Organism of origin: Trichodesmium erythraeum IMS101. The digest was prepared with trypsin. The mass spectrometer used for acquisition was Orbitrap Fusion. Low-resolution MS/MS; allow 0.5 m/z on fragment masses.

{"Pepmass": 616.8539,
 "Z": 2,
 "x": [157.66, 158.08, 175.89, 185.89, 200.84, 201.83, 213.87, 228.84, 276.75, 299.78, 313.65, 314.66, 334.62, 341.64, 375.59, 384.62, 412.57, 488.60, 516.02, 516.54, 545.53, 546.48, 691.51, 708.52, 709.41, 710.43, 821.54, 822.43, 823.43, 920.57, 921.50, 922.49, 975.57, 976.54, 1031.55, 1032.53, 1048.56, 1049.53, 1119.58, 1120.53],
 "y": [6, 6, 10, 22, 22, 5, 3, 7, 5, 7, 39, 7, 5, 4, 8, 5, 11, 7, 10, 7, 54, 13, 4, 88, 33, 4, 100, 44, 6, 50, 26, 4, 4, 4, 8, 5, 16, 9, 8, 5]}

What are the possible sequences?
LAQVLYGLAER
Estimated probability: 99%

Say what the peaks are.
b3 = 313.65 | y3 = 375.59 | a4 = 384.62 | b4 = 412.57 | y4 = 488.60 | y9-H2O^2 = 516.02 | y5 = 545.53 | y5 M+1 = 546.48 | y6-NH3 = 691.51 | y6 = 708.52 | y6 M+1 = 709.41 | y7 = 821.54 | y7 M+1 = 822.43 | y8 = 920.57 | y8 M+1 = 921.50 | y9 = 1048.56 | y9 M+1 = 1049.53

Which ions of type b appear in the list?
b3 and b4.